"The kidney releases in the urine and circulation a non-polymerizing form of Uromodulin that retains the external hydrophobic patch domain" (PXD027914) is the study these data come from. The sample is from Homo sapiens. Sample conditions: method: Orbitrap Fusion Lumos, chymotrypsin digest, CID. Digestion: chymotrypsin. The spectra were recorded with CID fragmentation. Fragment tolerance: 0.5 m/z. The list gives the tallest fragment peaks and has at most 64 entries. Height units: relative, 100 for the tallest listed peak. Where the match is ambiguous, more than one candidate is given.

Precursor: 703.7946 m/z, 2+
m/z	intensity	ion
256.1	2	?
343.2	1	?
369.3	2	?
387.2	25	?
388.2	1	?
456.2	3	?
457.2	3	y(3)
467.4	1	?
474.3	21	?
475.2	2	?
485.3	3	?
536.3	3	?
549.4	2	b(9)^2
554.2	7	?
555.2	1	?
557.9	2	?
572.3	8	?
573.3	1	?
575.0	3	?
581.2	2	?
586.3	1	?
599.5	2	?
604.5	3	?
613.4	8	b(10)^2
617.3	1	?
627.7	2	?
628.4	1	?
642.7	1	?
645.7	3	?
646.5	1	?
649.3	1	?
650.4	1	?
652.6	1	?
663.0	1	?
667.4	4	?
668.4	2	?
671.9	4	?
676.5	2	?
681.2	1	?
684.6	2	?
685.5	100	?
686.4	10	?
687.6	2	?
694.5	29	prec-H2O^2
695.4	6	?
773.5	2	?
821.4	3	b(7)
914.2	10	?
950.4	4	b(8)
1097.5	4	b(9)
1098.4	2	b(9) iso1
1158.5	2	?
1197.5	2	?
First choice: TM(ox)EKSDLEM(ox)QY
Probability: 99%
Calculated mass: 1405.5741 Da
Error: +0.4 ppm
Backbone bonds with an ion: 4 of 10
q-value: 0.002
Protein match: Keratin, type I cytoskeletal 9 (KRT9, P35527)
Protein positions: 268-278
Species: Homo sapiens